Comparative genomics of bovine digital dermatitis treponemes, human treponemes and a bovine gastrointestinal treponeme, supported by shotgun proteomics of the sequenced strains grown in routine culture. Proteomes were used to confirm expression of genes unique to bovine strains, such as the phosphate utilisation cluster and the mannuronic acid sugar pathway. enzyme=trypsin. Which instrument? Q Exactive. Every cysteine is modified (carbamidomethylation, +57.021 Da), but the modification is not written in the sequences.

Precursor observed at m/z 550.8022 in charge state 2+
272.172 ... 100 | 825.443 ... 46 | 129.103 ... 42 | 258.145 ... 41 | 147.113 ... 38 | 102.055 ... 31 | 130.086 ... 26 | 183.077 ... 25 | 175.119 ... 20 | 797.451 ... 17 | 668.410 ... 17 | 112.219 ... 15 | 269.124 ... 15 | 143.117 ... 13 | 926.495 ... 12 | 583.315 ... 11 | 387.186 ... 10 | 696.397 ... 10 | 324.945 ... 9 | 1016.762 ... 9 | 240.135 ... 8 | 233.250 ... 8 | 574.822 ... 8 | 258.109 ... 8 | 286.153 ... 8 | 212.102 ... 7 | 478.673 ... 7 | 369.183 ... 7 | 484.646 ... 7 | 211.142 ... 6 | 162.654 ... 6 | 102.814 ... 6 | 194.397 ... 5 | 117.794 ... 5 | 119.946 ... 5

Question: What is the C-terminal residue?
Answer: Lysine, i.e. K.

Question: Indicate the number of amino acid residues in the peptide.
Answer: Residues: 9.

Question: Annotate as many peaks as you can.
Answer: y1 +K at 147.113; b2 +ER at 286.153; b5 +PIS at 583.315; b6 +L at 696.397; b7 +E at 825.443; y1-H2O at 129.103; y1-NH3 at 130.086; y2-H2O at 258.145; y3-H2O at 387.186; y7-H2O at 797.451; b2-NH3 at 269.124; b4-NH3++ at 240.135; a1 at 102.055; a6 at 668.410; PI internal at 211.142

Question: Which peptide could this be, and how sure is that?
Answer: ERPISLEEK
Probability: 98%

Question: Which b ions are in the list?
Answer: b2, b5, b6 and b7.

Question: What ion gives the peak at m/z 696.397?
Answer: The identity of the m/z 696.397 peak is b6: the first 6 residues (ERPISL), charge 1+.

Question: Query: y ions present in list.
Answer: y1.